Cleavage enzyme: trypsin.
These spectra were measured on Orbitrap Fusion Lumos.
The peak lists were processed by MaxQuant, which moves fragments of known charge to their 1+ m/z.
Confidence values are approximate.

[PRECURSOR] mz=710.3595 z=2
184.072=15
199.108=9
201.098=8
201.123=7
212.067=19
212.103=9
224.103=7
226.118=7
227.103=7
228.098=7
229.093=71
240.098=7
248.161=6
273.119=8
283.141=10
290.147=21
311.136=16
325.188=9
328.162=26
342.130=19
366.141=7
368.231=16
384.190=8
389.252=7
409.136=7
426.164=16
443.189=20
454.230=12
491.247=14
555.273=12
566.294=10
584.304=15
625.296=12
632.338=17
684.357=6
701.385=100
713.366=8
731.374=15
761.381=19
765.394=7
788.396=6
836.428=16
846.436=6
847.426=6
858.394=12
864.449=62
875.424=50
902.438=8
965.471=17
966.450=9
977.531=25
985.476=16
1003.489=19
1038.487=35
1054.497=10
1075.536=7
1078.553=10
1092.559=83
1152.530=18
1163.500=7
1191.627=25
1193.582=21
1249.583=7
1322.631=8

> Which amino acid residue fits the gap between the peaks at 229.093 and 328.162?
The match is valine (V): gap 99.069, residue mass 99.068.

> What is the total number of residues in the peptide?
12 residues long.

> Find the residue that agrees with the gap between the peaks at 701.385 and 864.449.
Gap: 163.064 | Match: tyrosine (Y) | Residue mass: 163.063

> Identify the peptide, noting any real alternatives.
* NNVDIYPLNETK - 99%

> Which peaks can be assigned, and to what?
248.161 = y2 | 491.247 = y4 | 701.385 = y6 | 864.449 = y7 | 977.531 = y8 | 1092.559 = y9 | 1191.627 = y10 | 229.093 = b2 | 328.162 = b3 | 443.189 = b4 | 684.357 = y6-NH3 | 846.436 = y7-H2O | 847.426 = y7-NH3 | 1075.536 = y9-NH3 | 212.067 = b2-NH3 | 311.136 = b3-NH3 | 426.164 = b4-NH3 | 201.098 = a2 | 325.188 = PLN internal | 454.230 = PLNE internal